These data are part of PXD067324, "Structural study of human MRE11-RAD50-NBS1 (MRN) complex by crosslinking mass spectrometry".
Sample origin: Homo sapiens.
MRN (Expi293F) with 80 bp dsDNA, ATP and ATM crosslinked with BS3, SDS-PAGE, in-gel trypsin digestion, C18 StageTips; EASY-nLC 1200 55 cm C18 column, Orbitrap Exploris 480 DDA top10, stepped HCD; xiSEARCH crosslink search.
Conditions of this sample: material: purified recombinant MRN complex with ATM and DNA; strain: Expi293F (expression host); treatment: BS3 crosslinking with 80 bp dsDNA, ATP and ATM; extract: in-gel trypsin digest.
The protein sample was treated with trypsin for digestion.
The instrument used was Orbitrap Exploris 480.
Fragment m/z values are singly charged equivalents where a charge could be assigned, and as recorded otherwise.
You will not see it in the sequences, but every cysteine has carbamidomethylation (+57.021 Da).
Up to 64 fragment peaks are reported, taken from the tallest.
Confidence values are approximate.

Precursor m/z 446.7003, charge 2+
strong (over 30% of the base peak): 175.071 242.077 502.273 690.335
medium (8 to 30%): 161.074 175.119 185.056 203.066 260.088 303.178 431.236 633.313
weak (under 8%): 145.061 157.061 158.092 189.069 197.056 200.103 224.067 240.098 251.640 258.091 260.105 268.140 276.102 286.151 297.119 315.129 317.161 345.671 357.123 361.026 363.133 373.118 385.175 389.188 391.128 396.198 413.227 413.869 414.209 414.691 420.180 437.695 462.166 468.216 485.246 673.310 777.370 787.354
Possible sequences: {"DSGMAQQR": "99%"}
PTMs: none; Chemical formula: C33H57N13O14S; Calculated monoisotopic mass: 891.3869 Da; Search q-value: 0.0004; Protein's organism: Homo sapiens; Stretches of unproven order: none
Fragment annotation: y4 502.273; y6 690.335; a2 175.071; b3-H2O 242.077; y3 431.236; y5 633.313; b3 260.088; b2-H2O 185.056; b2 203.066; y1 175.119; y2 303.178; internal GM-CO 161.074; internal GM 189.069; y4-NH3 485.246; y2-NH3 286.151; y3-NH3 414.209; y5^2 317.161; b4 391.128; parent-H2O^2 437.695; y7^2 389.188; y6-NH3 673.310; y6^2 345.671; b5 462.166; internal SGM 276.102; y3-H2O 413.227; b4-H2O 373.118; internal AQ 200.103; y7 777.370; y1-NH3 158.092; a4 363.133; y4^2 251.640; internal GMA 260.105; internal SGM-H2O 258.091; internal SG 145.061